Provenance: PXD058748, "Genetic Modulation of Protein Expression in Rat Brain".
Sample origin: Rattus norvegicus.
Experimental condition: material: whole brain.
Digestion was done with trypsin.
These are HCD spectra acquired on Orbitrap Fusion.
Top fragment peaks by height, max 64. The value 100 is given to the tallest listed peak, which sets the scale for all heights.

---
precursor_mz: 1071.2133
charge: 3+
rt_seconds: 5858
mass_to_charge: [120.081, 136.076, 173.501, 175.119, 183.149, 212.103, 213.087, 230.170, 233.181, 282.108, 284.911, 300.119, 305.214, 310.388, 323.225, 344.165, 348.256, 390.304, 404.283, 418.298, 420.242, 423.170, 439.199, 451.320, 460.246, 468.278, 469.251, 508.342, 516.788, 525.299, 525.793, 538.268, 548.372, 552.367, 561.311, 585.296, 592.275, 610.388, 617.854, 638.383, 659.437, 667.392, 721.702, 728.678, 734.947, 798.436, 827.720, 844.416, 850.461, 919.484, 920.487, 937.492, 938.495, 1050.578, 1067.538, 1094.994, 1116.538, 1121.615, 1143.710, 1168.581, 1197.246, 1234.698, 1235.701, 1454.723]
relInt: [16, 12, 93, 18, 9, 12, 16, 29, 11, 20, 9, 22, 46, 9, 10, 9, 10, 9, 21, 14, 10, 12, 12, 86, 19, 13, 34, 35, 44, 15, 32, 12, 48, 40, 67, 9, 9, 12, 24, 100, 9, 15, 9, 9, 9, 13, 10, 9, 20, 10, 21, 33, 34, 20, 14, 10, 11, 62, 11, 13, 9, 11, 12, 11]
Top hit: [TMTpro]-YGLPDSLAILSEMGEVTEGM[Oxidation]MDTK[TMTpro] (55%); alternatively [TMTpro]-YGLPDSLAILSEM[Oxidation]GEVTEGMMDTK[TMTpro] (35%)
Source protein: PAT complex subunit CCDC47 (Ccdc47, Q5U2X6); Taxon: Rattus norvegicus
Identified fragments (best match): immonium Y = 136.076; PDS-18 internal = 282.108; PDS internal = 300.119; whole tag = 305.214; y1 = 451.320; b1 = 468.278; b2 = 525.299; y2 = 552.367; a3 = 610.388; b3 = 638.383; y3 = 667.392; y4 = 798.436; b5 = 850.461; b6-18 = 919.484; b6 = 937.492; y6-64 = 938.495; b7 = 1050.578; y7-64 = 1067.538; b8 = 1121.615; y8-64 = 1168.581; b9 = 1234.698; b9 13C = 1235.701